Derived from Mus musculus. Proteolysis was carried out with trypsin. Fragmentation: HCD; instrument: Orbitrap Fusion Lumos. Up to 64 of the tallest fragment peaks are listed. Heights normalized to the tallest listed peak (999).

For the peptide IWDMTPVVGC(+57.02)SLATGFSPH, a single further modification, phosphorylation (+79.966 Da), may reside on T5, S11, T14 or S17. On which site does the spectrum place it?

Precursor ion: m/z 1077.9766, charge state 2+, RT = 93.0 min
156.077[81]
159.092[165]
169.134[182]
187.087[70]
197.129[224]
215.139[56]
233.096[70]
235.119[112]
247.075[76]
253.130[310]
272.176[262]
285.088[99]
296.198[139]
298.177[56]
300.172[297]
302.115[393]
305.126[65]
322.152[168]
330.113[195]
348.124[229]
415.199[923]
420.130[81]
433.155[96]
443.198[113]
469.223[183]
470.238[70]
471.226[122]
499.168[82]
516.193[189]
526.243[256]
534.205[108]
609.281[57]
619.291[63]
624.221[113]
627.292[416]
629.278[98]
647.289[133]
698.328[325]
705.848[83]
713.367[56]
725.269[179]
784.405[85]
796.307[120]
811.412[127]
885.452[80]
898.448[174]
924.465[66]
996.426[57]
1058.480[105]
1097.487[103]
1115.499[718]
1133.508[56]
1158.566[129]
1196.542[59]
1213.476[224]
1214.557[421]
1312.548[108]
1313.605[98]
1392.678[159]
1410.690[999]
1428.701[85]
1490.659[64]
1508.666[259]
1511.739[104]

The peptide is IWDMTPVVGC(+57.02)SLATGFS(+79.97)PH; the site is S17. Ion evidence (y3 at 420.130 and y5 at 624.221) fits S17, not T14. Ion(s) y5 at 624.221, y6 at 725.269 and y7 at 796.307: match for S17, no match for S11. Modification at S17 explains y6 at 725.269, y11 at 1213.476 and y14 at 1508.666; modification at T5 does not.

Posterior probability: 99%
Peaks accounted for: y1 at 156.077; imm(W) at 159.092; int PV-CO at 169.134; int PV at 197.129; int MT at 233.096; y2-H2O at 235.119; int DM at 247.075; y2 at 253.130; a2 at 272.176; int PVV at 296.198; int TPV at 298.177; b2 at 300.172; int WD at 302.115; y3-H3PO4 at 322.152; int DMT-H2O at 330.113; int DMT at 348.124; b3 at 415.199; y3 at 420.130; int WDM at 433.155; y4-H3PO4 at 469.223; y5-H3PO4 at 526.243; int WDMT at 534.205; a5 at 619.291; y5 at 624.221; y6-H3PO4 at 627.292; b5-H2O at 629.278; b5 at 647.289; y7-H3PO4 at 698.328; y14-H3PO4^2 at 705.848; y6 at 725.269; y7 at 796.307; y8-H3PO4 at 811.412; y9-H3PO4 at 898.448; b8-H2O at 924.465; y9 at 996.426; y10-H3PO4 at 1058.480; y11-H3PO4 at 1115.499; y11 at 1213.476; y12-H3PO4 at 1214.557; y12 at 1312.548; y14-H3PO4 at 1410.690; y14-H2O at 1490.659; y14 at 1508.666; y15-H3PO4 at 1511.739